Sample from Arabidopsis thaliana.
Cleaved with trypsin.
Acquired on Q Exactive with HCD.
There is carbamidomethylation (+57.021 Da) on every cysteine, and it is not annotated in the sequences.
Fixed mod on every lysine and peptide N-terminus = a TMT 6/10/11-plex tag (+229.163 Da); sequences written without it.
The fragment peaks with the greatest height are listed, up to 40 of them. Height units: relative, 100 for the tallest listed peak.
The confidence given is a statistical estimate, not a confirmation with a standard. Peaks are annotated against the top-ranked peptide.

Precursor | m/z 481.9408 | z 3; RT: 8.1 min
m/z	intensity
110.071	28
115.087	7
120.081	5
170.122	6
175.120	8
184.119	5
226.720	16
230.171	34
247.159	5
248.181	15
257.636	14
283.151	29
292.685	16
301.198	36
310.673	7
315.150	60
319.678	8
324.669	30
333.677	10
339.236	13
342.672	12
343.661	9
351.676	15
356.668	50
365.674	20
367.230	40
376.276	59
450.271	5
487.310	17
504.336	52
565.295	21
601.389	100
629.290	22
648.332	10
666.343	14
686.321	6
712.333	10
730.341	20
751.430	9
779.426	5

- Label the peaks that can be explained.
  y1 (376.276); y2 (504.336); y3 (601.389); y3++ (301.198); b1 (367.230); b1++ (184.119); b2++ (257.636); b3 (629.290); b3++ (315.150); b4 (730.341); b4++ (365.674); y2-NH3 (487.310); y3-NH3++ (292.685); b2-CH4SO (450.271); b3-CH4SO (565.295); b4-CH4SO (666.343); b4-H2O (712.333); b4-H2O++ (356.668); b5-CH4SO (779.426); a1 (339.236); immonium H (110.071); cleaved tag (230.171)

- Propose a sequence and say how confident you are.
  HM[Oxidation]DTLPQK
Est. probability: 0.90
Could also be: -

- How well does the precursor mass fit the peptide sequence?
  The error is +3.3 ppm relative to the theoretical m/z of 481.9392.

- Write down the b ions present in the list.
  b1, b2, b3 and b4.